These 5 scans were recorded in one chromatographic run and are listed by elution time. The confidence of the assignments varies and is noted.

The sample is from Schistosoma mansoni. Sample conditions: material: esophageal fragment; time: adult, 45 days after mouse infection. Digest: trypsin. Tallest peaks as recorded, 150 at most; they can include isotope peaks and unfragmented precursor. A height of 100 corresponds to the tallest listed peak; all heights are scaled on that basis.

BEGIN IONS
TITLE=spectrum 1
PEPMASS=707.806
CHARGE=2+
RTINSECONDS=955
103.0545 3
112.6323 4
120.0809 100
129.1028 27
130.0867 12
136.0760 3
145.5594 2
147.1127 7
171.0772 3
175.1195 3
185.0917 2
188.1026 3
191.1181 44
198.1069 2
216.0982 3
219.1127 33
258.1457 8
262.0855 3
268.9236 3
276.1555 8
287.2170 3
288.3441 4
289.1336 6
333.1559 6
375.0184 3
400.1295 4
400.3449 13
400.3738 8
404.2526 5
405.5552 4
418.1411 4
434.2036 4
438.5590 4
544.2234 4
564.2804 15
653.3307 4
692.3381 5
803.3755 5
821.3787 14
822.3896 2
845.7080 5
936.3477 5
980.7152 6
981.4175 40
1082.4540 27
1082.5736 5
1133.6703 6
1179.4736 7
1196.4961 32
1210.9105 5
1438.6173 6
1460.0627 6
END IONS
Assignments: y(1) 147.11, y(2) 276.16, y(3) 404.25, y(4) 564.28, y(5) 692.34, y(6) 821.38, y(7) 981.42, y(8) 1082.45, y(9) 1196.50, b(2) 219.11, b(3) 333.16, b(4) 434.20, y(1)-H2O 129.10, y(1)-NH3 130.09, y(2)-H2O 258.15, y(6)-H2O 803.38, y(9)-NH3 1179.47, a(2) 191.12, internal-NT-CO 188.10, internal-NT 216.10, internal-TC[+57.0215] 262.09, internal-C[+57.0215]K 289.13, internal-C[+57.0215]EQ-H2O 400.13, internal-C[+57.0215]EQ 418.14, F immonium 120.08, y(6) iso1 822.39
Best hit: FANTC[+57.0215]EQC[+57.0215]KEK (secure)

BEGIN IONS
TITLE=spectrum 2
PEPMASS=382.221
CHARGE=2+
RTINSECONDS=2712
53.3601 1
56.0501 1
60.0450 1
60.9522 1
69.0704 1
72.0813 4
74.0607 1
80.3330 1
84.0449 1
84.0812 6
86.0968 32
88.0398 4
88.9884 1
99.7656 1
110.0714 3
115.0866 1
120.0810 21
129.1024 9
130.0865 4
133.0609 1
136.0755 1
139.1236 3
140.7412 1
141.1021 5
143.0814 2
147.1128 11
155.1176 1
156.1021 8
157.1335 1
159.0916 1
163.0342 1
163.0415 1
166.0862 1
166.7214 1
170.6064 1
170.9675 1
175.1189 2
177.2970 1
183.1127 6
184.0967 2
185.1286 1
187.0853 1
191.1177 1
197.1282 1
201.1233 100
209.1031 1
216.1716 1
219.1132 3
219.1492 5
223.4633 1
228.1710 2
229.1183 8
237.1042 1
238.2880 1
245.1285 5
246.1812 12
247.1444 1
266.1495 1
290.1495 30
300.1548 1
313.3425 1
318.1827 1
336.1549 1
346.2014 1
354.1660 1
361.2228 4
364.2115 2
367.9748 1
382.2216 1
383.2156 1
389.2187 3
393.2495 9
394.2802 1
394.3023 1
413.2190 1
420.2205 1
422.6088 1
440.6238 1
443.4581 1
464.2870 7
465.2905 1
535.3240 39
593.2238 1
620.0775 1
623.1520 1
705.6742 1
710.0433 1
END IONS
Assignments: y(1) 147.11, y(4) 464.29, y(5) 535.32, b(2) 229.12, b(3) 300.15, y(1)-H2O 129.10, y(1)-NH3 130.09, a(2) 201.12, precursor^2 382.22, internal-AF-CO 191.12, internal-AF 219.11, internal-FGI 318.18, internal-AFGI 389.22, K-NH3 immonium 84.08, L/I immonium 86.10, D immonium 88.04, F immonium 120.08, y(4) iso1 465.29
Best hit: LDAFGIK (favoured)

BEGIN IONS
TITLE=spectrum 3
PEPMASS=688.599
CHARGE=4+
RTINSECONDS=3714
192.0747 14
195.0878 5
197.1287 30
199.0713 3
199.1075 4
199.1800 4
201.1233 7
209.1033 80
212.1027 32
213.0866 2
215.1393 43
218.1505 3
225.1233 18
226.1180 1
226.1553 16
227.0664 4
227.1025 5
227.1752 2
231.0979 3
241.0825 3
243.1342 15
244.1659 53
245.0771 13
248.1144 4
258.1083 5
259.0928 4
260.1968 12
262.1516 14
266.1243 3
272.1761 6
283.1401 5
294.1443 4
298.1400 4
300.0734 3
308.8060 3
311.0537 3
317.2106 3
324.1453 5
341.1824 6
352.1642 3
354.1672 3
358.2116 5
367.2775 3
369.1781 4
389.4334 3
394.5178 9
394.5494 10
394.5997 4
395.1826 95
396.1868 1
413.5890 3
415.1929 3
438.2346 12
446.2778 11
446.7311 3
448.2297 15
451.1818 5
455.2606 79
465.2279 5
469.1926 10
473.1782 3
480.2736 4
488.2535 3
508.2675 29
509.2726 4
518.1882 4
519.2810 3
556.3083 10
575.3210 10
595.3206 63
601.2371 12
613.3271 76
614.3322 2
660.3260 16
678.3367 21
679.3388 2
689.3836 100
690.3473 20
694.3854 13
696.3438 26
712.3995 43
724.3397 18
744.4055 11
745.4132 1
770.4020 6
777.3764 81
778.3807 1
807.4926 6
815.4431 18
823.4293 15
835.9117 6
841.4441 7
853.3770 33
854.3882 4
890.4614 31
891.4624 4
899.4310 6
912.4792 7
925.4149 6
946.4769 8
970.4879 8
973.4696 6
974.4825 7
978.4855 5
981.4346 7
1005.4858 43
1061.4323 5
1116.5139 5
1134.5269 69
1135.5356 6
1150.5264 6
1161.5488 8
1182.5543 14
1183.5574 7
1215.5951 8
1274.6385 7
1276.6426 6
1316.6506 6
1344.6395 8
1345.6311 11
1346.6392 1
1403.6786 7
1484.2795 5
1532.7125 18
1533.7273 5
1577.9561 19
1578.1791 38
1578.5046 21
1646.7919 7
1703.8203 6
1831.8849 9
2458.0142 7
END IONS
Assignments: y(2) 244.17, y(3) 358.21, y(4) 455.26, y(5) 556.31, y(6) 613.33, y(7) 712.40, y(8) 841.44, y(9) 970.49, b(2) 209.10, b(3) 395.18, b(4) 508.27, b(6) 696.34, b(9) 978.49, b(13)^2 770.40, y(2)-H2O 226.16, y(3)-NH3 341.18, y(4)-NH3 438.23, y(6)-H2O 595.32, y(7)-H2O 694.39, y(8)-H2O 823.43, b(6)-H2O 678.34, a(4) 480.27, internal-PNA 283.14, internal-REE 415.19, internal-WLST 488.25, b(3) iso1 396.19, b(4) iso1 509.27, y(6) iso1 614.33, b(6)-H2O iso1 679.34
Best hit: AHWLSTPNAYLREEIEEVGTPNPK (secure)

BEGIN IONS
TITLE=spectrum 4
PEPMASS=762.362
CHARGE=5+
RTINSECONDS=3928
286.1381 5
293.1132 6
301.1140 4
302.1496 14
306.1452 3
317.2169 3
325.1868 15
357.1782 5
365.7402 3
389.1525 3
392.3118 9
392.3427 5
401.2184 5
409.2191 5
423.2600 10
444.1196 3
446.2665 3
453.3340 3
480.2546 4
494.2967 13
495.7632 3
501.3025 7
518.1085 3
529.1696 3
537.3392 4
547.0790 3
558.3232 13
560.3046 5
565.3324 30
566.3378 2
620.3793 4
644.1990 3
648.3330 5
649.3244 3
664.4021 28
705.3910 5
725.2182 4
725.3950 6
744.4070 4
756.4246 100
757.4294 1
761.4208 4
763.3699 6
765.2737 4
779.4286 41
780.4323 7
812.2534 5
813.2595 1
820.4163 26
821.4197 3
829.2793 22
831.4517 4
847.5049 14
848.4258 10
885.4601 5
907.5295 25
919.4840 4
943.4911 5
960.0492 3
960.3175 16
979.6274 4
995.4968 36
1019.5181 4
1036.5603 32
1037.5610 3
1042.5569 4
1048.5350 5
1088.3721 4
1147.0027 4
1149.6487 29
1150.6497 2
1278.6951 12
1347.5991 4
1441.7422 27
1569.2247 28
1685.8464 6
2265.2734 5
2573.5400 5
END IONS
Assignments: y(3) 423.26, y(4) 494.30, y(5) 565.33, y(6) 664.40, y(7) 779.43, y(8) 907.53, y(9) 1036.56, y(10) 1149.65, y(11) 1278.70, y(12) 1441.74, b(3) 301.11, b(7) 829.28, b(8) 960.32, b(9) 1088.37, b(7)-CH4SO 765.27, b(7)-NH3 812.25, internal-DVA 286.14, internal-YE 293.11, internal-AAY 306.15, internal-DVAA 357.18, internal-TAVH 409.22, internal-DM[+15.9949]HE 529.17, y(5) iso1 566.34, y(7) iso1 780.43, b(7)-NH3 iso1 813.26, y(9) iso1 1037.56, y(10) iso1 1150.65
Best hit: NADM[+15.9949]HEDMQETAVHTAAAALDKYEIEKDVAAYIK (probable)

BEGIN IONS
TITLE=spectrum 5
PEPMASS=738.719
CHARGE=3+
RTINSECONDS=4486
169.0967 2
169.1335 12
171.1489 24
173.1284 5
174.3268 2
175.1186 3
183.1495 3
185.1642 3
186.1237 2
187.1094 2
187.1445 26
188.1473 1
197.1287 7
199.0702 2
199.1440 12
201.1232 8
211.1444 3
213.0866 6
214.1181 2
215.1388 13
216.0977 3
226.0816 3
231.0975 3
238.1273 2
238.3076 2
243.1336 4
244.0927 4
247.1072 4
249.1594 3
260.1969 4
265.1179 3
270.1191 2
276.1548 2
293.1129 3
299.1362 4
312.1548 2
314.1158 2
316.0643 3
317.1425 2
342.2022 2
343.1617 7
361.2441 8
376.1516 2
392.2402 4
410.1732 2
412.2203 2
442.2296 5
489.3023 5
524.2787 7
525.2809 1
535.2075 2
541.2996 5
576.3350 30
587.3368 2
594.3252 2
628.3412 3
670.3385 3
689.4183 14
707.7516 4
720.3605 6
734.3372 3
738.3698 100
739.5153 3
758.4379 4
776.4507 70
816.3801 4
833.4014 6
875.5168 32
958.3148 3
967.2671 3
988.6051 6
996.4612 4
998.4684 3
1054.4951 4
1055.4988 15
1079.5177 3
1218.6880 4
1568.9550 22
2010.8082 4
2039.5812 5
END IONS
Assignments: y(2) 260.20, y(3) 361.24, y(4) 489.30, y(5) 576.34, y(6) 689.42, y(7) 776.45, y(8) 875.52, y(9) 988.61, y(11) 1218.69, b(2) 199.14, b(4) 442.23, b(5) 541.30, b(6) 670.34, b(7) 833.40, b(8) 996.46, y(7)-H2O 758.44, b(7)-NH3 816.38, a(2) 171.15, internal-VS-H2O 169.10, internal-SL-CO 173.13, internal-NV-CO 186.12, internal-VS 187.11, internal-TL-CO 187.14, internal-TL-H2O 197.13, internal-SL 201.12, internal-TE-H2O 213.09, internal-NV 214.12, internal-TL 215.14, internal-SQ 216.10, internal-EN-H2O 226.08, internal-TE 231.10, internal-EL 243.13, internal-EN 244.09, internal-YT-H2O 247.11, internal-YT 265.12, internal-EY 293.11, internal-SQT-H2O 299.14, internal-SQT 317.14, internal-ELV 342.20, internal-VEN 343.16, internal-TL-CO iso1 188.15
Best hit: VVENVEYYTELVSLSQTLK (probable)